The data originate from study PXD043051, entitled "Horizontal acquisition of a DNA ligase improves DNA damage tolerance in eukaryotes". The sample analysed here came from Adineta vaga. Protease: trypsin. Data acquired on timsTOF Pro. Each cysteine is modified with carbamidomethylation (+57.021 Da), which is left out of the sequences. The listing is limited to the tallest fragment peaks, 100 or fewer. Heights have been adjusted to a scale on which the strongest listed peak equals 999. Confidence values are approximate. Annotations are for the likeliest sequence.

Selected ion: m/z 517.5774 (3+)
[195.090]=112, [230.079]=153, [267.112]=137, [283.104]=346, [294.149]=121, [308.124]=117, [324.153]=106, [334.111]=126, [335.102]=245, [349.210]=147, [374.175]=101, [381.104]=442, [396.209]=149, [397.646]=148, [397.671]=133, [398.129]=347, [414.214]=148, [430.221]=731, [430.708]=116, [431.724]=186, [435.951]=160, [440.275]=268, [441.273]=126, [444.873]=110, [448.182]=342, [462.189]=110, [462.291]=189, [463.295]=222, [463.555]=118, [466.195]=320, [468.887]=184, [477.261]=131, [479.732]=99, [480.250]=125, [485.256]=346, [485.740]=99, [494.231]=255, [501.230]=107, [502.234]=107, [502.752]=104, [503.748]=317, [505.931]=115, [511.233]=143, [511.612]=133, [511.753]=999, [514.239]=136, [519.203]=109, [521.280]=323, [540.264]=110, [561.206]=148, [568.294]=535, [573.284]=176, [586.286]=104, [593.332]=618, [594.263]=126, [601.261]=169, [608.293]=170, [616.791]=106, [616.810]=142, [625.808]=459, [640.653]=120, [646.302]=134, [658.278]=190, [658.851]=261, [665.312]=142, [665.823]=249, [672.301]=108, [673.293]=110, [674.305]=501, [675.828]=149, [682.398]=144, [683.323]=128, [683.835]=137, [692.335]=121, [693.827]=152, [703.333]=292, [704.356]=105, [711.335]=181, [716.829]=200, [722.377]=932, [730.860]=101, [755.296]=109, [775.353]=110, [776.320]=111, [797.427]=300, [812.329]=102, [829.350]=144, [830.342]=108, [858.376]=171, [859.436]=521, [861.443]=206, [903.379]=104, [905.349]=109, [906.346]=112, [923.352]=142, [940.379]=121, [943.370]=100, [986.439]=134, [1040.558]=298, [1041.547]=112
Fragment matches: 349.210: y3 +TTK; 462.291: y4 +I; 593.332: y5 +M; 722.377: y6 +E; 859.436: y7 +H; 430.221: y7 2+; 511.753: y8 2+ +Y; 568.294: y9 2+ +L; 625.808: y10 2+ +D; 711.335: y12 2+ +GN; 829.350: b7; 704.356: y6-H2O; 502.752: y8-H2O 2+; 616.810: y10-H2O 2+; 283.104: b3-H2O; 398.129: b4-H2O; 812.329: b7-NH3; 940.379: b8-H2O; 374.175: internal EMI; 414.214: internal LYH; 511.233: internal HEMI
Top candidate: EGNDLYHEMITTK
Confidence: 99%
Mods: none | Calculated mass: 1549.7083 Da | Intensity explained: 35% | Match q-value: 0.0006